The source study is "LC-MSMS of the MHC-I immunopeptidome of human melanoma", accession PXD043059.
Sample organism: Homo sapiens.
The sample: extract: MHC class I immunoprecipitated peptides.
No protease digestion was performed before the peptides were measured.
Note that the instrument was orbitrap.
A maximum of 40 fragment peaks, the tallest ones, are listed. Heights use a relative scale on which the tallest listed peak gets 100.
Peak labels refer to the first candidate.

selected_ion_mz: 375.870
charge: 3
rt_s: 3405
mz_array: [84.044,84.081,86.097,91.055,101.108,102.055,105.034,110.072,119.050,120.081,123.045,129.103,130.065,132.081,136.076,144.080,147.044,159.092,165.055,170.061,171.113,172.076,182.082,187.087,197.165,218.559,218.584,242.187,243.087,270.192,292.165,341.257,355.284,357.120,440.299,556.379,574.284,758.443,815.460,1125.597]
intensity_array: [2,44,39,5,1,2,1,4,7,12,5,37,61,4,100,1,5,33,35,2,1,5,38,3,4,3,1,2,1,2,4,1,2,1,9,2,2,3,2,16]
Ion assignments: 182.082: y1; 242.187: b2; 556.379: b5; 101.108: a1; 1125.597: parent; 341.257: int. LKV; 84.081: Imm-K-NH3; 86.097: Imm-L/I; 136.076: Imm-Y; 159.092: Imm-W
Proposed peptide: KLKVSDWSY
Match probability: 90%
Modified residues: none
Formula: C53H80N12O15
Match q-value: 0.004
Protein match: G patch domain-containing protein 2-like (GPATCH2L, Q9NWQ4)
Protein's organism: Homo sapiens
Observed mass: 1124.588 Da
Order taken from the database: K1-L2, K3-S5, D6-S8